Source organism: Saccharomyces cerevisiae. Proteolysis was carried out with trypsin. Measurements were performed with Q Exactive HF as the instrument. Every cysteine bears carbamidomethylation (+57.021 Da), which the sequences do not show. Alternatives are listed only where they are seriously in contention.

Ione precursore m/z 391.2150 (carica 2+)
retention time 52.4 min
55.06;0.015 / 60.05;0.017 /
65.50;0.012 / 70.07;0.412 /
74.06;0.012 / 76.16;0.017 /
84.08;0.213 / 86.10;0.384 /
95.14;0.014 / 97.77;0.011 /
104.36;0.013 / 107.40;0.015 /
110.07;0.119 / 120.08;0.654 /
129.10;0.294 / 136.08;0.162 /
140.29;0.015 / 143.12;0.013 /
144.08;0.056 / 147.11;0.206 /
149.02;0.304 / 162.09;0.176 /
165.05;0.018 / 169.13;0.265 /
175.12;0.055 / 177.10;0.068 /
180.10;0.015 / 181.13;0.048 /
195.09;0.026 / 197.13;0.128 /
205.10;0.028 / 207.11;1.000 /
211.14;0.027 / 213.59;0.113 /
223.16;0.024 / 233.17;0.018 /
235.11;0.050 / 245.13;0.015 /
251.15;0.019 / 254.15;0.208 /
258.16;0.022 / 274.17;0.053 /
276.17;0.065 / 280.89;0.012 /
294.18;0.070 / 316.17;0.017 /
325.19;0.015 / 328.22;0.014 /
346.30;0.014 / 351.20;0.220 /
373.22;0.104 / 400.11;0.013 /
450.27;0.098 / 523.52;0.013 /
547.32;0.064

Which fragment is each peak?
y1 = 147.11, y2 = 294.18, y3 = 351.20, y4 = 450.27, y5 = 547.32, y5++ = 274.17, b2 = 235.11, y1-H2O = 129.10, y2-H2O = 276.17, a1 = 60.05, a2 = 207.11, internal PV-CO = 169.13, internal GF-CO = 177.10, internal PV = 197.13, internal GF = 205.10, internal FP = 245.13, internal PVG = 254.15, imm. P = 70.07, imm. K-NH3 = 84.08, imm. F = 120.08

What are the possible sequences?
- SFPVGFK - 98%

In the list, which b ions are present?
b2.

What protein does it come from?
Phospho-2-dehydro-3-deoxyheptonate aldolase, tyrosine-inhibited (ARO4, P32449), residues 195 to 201.

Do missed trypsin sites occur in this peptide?
Missed sites: 0.